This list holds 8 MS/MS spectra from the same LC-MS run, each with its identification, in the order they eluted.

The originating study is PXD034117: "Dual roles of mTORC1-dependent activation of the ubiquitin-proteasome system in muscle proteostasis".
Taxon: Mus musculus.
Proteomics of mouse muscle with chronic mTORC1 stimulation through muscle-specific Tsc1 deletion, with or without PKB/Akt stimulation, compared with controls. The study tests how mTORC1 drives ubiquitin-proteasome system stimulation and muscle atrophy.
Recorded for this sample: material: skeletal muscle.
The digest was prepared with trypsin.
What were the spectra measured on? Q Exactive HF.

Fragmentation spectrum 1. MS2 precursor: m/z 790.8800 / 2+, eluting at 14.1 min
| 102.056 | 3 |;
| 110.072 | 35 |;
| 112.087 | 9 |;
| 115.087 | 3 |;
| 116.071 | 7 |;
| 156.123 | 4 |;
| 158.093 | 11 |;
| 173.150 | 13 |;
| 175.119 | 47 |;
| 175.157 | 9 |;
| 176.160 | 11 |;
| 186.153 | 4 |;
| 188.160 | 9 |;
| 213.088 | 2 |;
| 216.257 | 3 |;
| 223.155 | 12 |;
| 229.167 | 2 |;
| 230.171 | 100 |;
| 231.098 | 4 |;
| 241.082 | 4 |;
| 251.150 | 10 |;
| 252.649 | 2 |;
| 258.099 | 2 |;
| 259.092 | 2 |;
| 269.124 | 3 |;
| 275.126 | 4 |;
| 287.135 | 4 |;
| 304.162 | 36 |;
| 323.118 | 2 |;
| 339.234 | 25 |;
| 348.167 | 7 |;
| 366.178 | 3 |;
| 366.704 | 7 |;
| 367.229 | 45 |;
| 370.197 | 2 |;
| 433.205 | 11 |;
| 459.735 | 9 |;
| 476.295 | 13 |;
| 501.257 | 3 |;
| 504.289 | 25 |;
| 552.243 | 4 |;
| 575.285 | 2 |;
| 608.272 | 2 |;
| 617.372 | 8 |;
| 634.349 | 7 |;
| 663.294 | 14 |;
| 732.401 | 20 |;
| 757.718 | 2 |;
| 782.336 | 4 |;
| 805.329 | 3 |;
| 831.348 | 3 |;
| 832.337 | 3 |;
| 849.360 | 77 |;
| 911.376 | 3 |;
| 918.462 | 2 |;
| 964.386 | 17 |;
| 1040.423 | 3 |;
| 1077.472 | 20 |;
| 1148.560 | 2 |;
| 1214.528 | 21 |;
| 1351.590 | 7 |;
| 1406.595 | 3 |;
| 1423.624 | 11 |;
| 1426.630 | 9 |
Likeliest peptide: [+229.1629]-HHLDGETEEER [0.99]
Bonds covered: 8 of 10; Observed mass: 1579.745 Da
Peak annotations:
  175.119 y1
  304.162 y2
  433.205 y3
  663.294 y5
  849.360 y7
  964.386 y8
  1077.472 y9
  1214.528 y10
  367.229 b1
  504.289 b2
  617.372 b3
  732.401 b4
  918.462 b6
  459.735 b6²⁺
  1148.560 b8
  158.093 y1-NH3
  287.135 y2-NH3
  831.348 y7-H2O
  832.337 y7-NH3
  501.257 b7-H2O²⁺
  339.234 a1
  476.295 a2
  213.088 internal ET-H2O
  223.155 internal HL-CO
  231.098 internal ET
  241.082 internal EE-H2O
  251.150 internal HL
  259.092 internal EE
  366.178 internal HLD
  102.056 imm. E
  110.072 imm. H
  112.087 imm. R-NH3
  230.171 whole tag

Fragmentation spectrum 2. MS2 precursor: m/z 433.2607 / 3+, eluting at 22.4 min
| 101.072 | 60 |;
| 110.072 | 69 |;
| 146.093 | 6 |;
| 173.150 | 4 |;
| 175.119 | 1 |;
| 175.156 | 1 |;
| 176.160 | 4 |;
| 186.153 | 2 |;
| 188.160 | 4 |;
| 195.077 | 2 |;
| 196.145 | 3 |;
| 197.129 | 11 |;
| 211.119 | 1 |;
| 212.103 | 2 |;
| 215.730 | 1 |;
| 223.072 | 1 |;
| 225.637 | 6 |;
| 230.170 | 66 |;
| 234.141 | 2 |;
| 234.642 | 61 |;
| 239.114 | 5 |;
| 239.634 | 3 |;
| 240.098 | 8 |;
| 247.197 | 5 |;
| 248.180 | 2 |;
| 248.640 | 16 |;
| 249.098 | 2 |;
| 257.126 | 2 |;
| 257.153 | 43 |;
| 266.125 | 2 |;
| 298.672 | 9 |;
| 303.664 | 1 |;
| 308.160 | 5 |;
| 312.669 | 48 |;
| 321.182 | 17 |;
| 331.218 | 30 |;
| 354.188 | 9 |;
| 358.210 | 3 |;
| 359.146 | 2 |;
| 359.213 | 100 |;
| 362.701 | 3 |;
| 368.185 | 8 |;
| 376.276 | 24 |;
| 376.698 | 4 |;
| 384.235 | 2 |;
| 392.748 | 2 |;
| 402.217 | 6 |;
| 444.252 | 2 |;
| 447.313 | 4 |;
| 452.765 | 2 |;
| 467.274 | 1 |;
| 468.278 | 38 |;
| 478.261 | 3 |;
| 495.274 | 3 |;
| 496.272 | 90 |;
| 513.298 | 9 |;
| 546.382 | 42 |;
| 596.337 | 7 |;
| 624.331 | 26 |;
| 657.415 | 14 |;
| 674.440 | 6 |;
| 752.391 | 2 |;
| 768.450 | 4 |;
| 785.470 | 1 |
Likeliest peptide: [+229.1629]-EHQQLGK[+229.1629] [0.98]
Bonds covered: 5 of 6; Observed mass: 1296.760 Da
Peak annotations:
  376.276 y1
  546.382 y3
  674.440 y4
  359.213 b1
  496.272 b2
  248.640 b2²⁺
  624.331 b3
  312.669 b3²⁺
  752.391 b4
  376.698 b4²⁺
  657.415 y4-NH3
  785.470 y5-NH3
  478.261 b2-H2O
  239.634 b2-H2O²⁺
  303.664 b3-H2O²⁺
  368.185 b4-NH3²⁺
  331.218 a1
  468.278 a2
  596.337 a3
  257.126 internal QQ
  266.125 internal HQ
  101.072 imm. Q
  110.072 imm. H
  230.170 whole tag

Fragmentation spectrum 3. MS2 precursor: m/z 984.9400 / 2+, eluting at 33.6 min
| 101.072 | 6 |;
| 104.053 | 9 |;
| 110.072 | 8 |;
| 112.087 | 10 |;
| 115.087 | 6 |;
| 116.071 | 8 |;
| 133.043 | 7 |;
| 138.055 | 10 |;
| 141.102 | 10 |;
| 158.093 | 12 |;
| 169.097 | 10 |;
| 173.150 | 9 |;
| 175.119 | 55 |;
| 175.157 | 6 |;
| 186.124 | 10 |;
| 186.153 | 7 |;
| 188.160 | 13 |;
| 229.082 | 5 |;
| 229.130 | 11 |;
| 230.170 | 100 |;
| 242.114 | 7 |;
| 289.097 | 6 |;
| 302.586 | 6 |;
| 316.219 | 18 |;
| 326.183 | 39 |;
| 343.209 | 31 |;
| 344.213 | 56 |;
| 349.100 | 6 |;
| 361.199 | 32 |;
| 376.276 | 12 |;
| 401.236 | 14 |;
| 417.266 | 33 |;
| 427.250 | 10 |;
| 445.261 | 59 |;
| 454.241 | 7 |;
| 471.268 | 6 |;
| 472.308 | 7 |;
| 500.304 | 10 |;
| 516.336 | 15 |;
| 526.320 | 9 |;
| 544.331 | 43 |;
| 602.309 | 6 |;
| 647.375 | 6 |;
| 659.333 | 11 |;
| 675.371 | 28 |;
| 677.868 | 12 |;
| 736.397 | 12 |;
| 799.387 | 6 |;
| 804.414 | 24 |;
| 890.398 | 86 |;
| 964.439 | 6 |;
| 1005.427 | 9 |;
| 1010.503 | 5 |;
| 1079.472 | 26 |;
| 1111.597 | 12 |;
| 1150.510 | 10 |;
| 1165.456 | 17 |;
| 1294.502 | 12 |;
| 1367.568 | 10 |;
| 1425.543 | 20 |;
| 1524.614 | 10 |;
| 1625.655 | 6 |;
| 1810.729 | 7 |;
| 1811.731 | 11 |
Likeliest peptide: [+229.1629]-NTVMEC[+57.0215]DAC[+57.0215]GMQPAR [0.99]
Bonds covered: 13 of 14; Observed mass: 1967.865 Da
Peak annotations:
  175.119 y1
  343.209 y3
  471.268 y4
  602.309 y5
  659.333 y6
  890.398 y8
  1005.427 y9
  1165.456 y10
  1294.502 y11
  1425.543 y12
  1524.614 y13
  1625.655 y14
  344.213 b1
  445.261 b2
  544.331 b3
  675.371 b4
  804.414 b5
  964.439 b6
  1079.472 b7
  1150.510 b8
  1367.568 b10
  158.093 y1-NH3
  229.130 y2-NH3
  326.183 y3-NH3
  454.241 y4-NH3
  427.250 b2-H2O
  526.320 b3-H2O
  316.219 a1
  417.266 a2
  516.336 a3
  647.375 a4
  141.102 internal PA-CO
  169.097 internal PA
  289.097 internal AC[+57.0215]G
  349.100 internal C[+57.0215]GM
  101.072 imm. Q
  104.053 imm. M
  112.087 imm. R-NH3
  133.043 imm. C(cam)
  230.170 whole tag

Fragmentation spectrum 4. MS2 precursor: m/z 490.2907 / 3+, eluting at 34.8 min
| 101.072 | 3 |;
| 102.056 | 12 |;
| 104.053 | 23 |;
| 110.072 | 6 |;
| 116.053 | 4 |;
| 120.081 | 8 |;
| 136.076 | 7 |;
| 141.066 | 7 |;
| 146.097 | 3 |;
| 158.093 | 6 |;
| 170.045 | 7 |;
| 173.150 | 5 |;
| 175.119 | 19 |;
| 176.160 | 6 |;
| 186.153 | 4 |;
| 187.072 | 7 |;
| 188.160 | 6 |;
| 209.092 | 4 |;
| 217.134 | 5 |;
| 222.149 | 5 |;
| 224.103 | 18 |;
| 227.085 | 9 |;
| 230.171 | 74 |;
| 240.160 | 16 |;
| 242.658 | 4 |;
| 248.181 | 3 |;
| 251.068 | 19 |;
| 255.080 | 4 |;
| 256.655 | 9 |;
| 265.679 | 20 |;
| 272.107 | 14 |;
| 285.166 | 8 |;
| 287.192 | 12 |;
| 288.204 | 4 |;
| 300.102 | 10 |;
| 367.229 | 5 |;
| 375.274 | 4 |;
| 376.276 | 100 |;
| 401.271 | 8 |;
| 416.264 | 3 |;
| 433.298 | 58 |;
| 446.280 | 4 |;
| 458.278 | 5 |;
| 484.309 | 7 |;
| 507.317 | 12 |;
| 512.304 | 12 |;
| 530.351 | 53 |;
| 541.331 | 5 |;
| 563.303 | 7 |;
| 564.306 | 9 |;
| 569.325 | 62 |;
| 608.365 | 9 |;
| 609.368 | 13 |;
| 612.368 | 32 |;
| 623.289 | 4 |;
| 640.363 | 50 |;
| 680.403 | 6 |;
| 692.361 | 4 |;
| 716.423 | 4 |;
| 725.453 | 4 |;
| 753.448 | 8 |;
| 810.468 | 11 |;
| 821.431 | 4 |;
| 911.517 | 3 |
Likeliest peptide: [+229.1629]-GPQGALGEPGK[+229.1629] [0.99]
Bonds covered: 9 of 10; Observed mass: 1467.850 Da
Peak annotations:
  376.276 y1
  433.298 y2
  530.351 y3
  265.679 y3²⁺
  287.192 b1
  512.304 b3
  569.325 b4
  640.363 b5
  753.448 b6
  810.468 b7
  484.309 a3
  541.331 a4
  612.368 a5
  725.453 a6
  187.072 internal GE
  101.072 imm. Q
  102.056 imm. E
  230.171 whole tag

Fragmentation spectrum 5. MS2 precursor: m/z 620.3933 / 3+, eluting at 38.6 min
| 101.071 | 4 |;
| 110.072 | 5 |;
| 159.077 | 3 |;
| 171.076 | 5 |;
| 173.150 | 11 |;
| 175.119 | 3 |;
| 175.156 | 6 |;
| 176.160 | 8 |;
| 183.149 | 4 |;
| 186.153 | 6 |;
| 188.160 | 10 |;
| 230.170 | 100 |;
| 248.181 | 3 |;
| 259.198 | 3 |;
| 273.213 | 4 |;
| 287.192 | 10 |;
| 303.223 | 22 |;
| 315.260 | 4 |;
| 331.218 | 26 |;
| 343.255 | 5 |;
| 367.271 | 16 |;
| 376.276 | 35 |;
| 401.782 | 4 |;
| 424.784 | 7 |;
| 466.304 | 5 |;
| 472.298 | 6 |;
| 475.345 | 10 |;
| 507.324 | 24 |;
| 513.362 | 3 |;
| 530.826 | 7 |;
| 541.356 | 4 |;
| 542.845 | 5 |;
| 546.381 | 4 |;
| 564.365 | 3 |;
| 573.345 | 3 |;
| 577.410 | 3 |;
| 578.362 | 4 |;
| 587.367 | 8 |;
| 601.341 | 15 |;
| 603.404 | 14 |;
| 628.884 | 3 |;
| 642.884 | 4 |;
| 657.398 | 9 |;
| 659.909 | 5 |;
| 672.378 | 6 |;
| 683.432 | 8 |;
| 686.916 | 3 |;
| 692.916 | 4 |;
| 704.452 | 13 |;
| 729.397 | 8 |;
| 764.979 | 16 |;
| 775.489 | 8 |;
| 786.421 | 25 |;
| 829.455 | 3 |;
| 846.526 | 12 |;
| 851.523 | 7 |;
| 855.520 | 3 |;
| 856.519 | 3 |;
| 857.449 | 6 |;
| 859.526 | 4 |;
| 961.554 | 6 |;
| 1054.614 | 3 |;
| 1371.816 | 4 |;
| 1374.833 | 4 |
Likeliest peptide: [+229.1629]-TPIK[+229.1629]DAATGAVK[+229.1629] [0.99]
Bonds covered: 10 of 11; Observed mass: 1858.158 Da
Peak annotations:
  376.276 y1
  475.345 y2
  546.381 y3
  603.404 y4
  704.452 y5
  775.489 y6
  846.526 y7
  961.554 y8
  659.909 y9²⁺
  764.979 y11²⁺
  331.218 b1
  541.356 b3
  507.324 b5²⁺
  542.845 b6²⁺
  578.362 b7²⁺
  628.884 b8²⁺
  657.398 b9²⁺
  692.916 b10²⁺
  303.223 a1
  513.362 a3
  683.432 internal PIK[+229.1629]D
  230.170 whole tag

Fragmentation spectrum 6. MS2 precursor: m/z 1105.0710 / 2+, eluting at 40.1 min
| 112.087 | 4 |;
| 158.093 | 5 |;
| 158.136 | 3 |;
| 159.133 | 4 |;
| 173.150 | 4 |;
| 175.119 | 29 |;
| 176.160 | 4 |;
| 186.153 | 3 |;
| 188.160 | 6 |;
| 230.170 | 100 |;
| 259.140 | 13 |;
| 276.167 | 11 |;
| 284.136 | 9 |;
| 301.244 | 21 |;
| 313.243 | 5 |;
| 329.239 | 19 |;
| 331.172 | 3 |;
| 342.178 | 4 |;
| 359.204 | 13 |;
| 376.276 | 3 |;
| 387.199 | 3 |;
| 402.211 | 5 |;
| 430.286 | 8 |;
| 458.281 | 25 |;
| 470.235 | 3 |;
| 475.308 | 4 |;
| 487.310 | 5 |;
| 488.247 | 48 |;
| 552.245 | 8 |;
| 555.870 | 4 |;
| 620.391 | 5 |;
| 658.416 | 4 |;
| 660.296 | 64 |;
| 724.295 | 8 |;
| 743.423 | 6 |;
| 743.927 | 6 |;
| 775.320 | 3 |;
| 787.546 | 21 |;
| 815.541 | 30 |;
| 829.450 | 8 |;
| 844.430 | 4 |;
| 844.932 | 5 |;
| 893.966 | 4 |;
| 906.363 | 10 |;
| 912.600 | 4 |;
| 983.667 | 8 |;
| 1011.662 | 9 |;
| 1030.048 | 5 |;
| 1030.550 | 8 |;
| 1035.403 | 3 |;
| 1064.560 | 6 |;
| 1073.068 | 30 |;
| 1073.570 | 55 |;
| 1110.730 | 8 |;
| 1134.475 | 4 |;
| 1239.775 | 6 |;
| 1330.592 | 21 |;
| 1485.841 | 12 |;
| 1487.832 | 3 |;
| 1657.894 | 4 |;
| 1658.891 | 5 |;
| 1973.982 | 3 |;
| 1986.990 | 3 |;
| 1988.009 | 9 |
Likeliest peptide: [+229.1629]-VEK[+229.1629]PVVEMDGDEM[+15.9949]TR [0.99]
Bonds covered: 12 of 14; Observed mass: 2208.127 Da
Peak annotations:
  175.119 y1
  276.167 y2
  552.245 y4
  724.295 y6
  329.239 b1
  458.281 b2
  815.541 b3
  912.600 b4
  1011.662 b5
  1110.730 b6
  1239.775 b7
  620.391 b7²⁺
  1485.841 b9
  743.423 b9²⁺
  1657.894 b11
  829.450 b11²⁺
  893.966 b12²⁺
  158.093 y1-NH3
  259.140 y2-NH3
  359.204 y3-CH4SO
  488.247 y4-CH4SO
  660.296 y6-CH4SO
  775.320 y7-CH4SO
  906.363 y8-CH4SO
  1035.403 y9-CH4SO
  1134.475 y10-CH4SO
  1330.592 y12-CH4SO
  301.244 a1
  430.286 a2
  787.546 a3
  983.667 a5
  1073.068 p-CH4SO²⁺
  112.087 imm. R-NH3
  230.170 whole tag
  743.927 b9²⁺ iso1
  1073.570 p-CH4SO²⁺ iso1
  1658.891 b11 iso1

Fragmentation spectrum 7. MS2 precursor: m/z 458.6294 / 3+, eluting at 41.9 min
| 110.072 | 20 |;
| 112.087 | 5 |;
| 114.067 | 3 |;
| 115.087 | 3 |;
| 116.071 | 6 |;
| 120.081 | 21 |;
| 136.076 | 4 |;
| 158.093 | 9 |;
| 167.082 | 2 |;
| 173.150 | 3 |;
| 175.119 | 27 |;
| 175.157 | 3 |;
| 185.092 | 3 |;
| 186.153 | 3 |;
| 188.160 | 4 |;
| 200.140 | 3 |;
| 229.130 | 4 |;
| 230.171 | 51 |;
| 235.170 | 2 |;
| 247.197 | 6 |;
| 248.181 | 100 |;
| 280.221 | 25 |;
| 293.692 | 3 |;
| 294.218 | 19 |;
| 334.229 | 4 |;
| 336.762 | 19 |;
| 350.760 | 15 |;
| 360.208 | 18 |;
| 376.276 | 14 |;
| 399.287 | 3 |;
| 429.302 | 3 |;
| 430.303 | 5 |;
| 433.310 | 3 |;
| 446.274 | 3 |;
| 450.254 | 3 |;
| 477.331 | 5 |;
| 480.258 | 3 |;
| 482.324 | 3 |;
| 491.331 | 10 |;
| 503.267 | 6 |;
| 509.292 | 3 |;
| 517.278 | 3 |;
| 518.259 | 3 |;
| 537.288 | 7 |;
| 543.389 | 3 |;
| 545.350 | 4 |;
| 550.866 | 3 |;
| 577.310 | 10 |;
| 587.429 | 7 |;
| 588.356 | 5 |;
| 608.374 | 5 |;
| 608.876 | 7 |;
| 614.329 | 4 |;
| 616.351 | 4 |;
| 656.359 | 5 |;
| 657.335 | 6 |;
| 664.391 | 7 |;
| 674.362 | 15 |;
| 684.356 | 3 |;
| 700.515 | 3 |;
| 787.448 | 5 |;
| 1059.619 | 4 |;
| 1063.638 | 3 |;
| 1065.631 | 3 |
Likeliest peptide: [+229.1629]-K[+229.1629]LPPSFAR [0.99]
Bonds covered: 6 of 7; Observed mass: 1372.866 Da
Peak annotations:
  175.119 y1
  480.258 y4
  577.310 y5
  674.362 y6
  787.448 y7
  587.429 b1
  294.218 b1²⁺
  700.515 b2
  350.760 b2²⁺
  399.287 b3²⁺
  491.331 b5²⁺
  158.093 y1-NH3
  229.130 y2-NH3
  656.359 y6-H2O
  657.335 y6-NH3
  482.324 b5-H2O²⁺
  112.087 imm. R-NH3
  120.081 imm. F
  230.171 whole tag

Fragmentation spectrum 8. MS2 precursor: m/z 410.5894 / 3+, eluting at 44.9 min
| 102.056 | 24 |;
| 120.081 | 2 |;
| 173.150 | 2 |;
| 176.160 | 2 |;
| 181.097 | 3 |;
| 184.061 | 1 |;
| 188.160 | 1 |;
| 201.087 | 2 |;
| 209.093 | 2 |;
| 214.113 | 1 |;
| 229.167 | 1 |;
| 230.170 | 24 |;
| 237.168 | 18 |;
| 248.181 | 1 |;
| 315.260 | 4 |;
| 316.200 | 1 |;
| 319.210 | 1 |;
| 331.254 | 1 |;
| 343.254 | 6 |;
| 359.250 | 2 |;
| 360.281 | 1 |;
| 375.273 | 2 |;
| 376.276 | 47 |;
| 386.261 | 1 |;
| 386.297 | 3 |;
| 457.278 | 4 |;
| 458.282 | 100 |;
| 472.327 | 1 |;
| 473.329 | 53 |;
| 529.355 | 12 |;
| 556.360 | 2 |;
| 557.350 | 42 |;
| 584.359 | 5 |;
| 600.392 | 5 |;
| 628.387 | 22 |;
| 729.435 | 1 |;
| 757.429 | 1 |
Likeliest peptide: [+229.1629]-LDVAEPK[+229.1629] [0.99]
Bonds covered: 6 of 6; Observed mass: 1228.746 Da
Peak annotations:
  376.276 y1
  473.329 y2
  237.168 y2²⁺
  343.254 b1
  458.282 b2
  557.350 b3
  628.387 b4
  757.429 b5
  359.250 y1-NH3
  584.359 y3-H2O
  315.260 a1
  529.355 a3
  600.392 a4
  729.435 a5
  201.087 internal AE
  102.056 imm. E
  230.170 whole tag